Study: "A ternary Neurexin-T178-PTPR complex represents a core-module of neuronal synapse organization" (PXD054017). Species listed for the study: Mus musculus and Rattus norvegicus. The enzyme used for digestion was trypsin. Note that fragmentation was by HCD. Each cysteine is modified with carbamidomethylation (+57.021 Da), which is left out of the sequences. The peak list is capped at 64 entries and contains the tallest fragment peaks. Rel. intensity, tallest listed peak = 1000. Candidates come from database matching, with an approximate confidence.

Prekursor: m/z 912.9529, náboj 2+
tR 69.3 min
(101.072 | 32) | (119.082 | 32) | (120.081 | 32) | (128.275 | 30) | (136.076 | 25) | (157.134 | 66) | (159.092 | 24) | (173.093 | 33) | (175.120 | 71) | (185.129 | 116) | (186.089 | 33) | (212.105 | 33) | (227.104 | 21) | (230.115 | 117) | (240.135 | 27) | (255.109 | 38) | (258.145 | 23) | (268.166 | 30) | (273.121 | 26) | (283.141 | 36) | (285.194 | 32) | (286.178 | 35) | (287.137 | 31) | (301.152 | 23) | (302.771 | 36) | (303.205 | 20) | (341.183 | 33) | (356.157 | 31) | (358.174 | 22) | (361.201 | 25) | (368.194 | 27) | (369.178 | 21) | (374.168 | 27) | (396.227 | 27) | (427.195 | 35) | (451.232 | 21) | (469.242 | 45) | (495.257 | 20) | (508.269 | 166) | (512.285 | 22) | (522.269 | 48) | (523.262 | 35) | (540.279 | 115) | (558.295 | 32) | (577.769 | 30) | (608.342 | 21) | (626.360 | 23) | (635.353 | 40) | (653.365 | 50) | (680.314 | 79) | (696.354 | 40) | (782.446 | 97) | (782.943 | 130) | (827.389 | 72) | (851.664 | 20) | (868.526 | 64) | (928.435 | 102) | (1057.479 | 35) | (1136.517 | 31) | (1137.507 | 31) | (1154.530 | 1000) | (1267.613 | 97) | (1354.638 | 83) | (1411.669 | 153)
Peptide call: IATQGSLPETFGDFWR [99%]
PTMs: none | Theoretical neutral mass: 1823.8842 Da | Precursor error: +3.8 ppm | Explained intensity: 76% | Bonds covered: 13 of 15 | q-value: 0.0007 | Neutral mass: 1823.891 Da | Termini: one end was not made by the enzyme | Residues whose order the peaks leave open: I1-A2, G12-D13
Explained peaks: immonium Q (101.072) | immonium F (120.081) | a2 (157.134) | immonium W (159.092) | AT internal (173.093) | y1 (175.120) | b2 (185.129) | QG internal (186.089) | TQ-H2O internal (212.105) | PE internal (227.104) | TQ internal (230.115) | GSL-H2O internal (240.135) | QGS-H2O internal (255.109) | GSL internal (258.145) | b3-H2O (268.166) | QGS internal (273.121) | ATQ-H2O internal (283.141) | b3 (286.178) | TQG internal (287.137) | ATQ internal (301.152) | ATQG internal (358.174) | y2 (361.201) | TQGS internal (374.168) | b4-H2O (396.227) | y3 (508.269) | b6-H2O (540.279) | b6 (558.295) | y9(2+) (577.769) | b7-H2O (653.365) | y5 (680.314) | y6 (827.389) | y7 (928.435) | y8 (1057.479) | y9-H2O (1136.517) | y9-NH3 (1137.507) | y9 (1154.530) | y10 (1267.613) | y11 (1354.638) | y12 (1411.669)